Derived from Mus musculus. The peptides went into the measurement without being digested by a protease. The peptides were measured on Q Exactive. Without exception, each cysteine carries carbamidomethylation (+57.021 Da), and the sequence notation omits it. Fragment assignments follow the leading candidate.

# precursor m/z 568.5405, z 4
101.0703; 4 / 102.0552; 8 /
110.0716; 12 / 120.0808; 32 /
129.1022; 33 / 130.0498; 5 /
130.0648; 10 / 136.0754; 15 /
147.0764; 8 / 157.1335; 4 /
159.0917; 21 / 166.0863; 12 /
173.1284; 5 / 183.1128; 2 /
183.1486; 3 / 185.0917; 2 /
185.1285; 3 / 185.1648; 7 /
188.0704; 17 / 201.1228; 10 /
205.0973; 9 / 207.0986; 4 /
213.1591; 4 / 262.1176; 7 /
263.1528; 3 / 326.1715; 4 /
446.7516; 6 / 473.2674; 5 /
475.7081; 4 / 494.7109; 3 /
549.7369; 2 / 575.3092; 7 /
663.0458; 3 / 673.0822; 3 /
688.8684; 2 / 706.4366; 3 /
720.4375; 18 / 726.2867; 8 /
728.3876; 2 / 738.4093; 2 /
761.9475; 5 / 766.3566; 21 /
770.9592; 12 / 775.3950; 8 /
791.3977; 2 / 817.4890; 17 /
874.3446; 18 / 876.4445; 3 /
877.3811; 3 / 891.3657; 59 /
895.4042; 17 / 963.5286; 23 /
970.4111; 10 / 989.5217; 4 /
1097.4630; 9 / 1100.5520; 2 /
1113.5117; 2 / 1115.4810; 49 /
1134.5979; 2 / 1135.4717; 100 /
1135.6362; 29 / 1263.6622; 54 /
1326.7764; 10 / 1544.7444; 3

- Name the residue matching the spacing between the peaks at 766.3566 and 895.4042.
  The spacing comes out at 129.0476. That corresponds to glutamate (E), residue mass 129.0426.

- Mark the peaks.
  * 205.10 = y1 +W
* 262.12 = y2 +G
* 766.36 = y6
* 895.40 = y7 +E
* 213.16 = b2 +VL
* 446.75 = b8^2+
* 963.53 = b9 +A
* 575.31 = b10^2+ +W
* 1263.66 = b11 +N
* 688.87 = b12^2+ +L
* 877.38 = y7-18
* 473.27 = b9-18^2+
* 185.16 = a2
* 102.06 = imm(E)
* 110.07 = imm(H)
* 120.08 = imm(F)
* 159.09 = imm(W)

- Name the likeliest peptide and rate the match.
  VLIRHGESAWNLENRFSGW [99%]

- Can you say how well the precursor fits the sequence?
  From the calculated m/z, 568.5409, an error of -0.7 ppm follows.

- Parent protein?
  Phosphoglycerate mutase 1 (Pgam1, Q9DBJ1), residues 7 to 25.

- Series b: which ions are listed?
  b2, b8, b9, b10, b11 and b12.